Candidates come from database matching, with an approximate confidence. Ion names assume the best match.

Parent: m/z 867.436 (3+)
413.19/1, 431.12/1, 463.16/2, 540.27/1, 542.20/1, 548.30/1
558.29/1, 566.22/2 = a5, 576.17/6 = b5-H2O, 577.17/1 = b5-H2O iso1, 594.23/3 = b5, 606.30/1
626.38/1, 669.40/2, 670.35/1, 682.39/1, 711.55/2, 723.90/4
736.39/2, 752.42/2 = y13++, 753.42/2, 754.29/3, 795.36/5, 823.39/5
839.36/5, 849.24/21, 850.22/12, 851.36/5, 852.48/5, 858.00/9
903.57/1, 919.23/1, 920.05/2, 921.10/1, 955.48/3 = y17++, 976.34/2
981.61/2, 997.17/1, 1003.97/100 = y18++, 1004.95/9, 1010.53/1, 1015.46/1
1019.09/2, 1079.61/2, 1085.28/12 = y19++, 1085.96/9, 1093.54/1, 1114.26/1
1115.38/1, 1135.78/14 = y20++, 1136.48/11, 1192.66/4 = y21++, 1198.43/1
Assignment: TDITYPAGFMDVISIDK[Label:2H(4)]TGENFR[Label:13C(6)], good, 90%
Mods: a SILAC label on K17 and a heavy SILAC label on R23; Share of listed intensity explained: 50%; Bond coverage: 6 of 22; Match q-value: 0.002; Protein: Small ribosomal subunit protein eS4, X isoform (RPS4X, P62701); Position in protein: 78-100; Organism: Homo sapiens; Order not fixed by the main ion series: T1-D2, A7-M10, D11-R23

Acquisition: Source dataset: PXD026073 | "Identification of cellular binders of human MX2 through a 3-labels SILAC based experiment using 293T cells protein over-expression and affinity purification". Derived from Homo sapiens. Conditions of this sample: strain: 293T; material: cell lysate; extract: streptavidin affinity purification. Enzyme: trypsin. The data come from LTQ Orbitrap Velos. Expect fragment mass errors of up to 0.5 m/z.